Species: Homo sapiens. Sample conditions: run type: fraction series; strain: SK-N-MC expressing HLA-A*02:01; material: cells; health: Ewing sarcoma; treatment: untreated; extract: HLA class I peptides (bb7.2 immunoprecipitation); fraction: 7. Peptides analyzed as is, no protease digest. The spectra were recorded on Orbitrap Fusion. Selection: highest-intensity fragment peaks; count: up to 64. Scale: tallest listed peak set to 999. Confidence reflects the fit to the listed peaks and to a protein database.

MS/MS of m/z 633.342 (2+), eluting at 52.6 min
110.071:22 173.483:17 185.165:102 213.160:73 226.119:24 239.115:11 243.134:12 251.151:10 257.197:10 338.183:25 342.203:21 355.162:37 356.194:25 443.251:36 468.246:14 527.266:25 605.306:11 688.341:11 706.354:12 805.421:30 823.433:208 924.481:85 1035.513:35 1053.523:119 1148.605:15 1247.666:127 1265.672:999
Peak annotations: y3 (356.19); y7 (823.43); y8 (924.48); y9 (1053.52); y9++ (527.27); b2 (213.16); b3 (342.20); b4 (443.25); b10 (1148.61); y3-H2O (338.18); y7-H2O (805.42); y9-H2O (1035.51); a2 (185.17); parent (1265.67); internal-PQE (355.16); internal-PQEI (468.25); internal-PQEIH (605.31); internal-PQEIHT (706.35); imm H (110.07)
Possible identities:
#1 VLETPQEIHTV | confident, 99%
Molecular formula: C56H92N14O19
Matched intensity: 89%
Cleavages seen: 5 of 10
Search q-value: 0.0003
Protein match: RNA cytidine acetyltransferase (NAT10, Q9H0A0)
Protein's organism: Homo sapiens
Residues the ladder does not order: V1-L2, P5-I8, H9-T10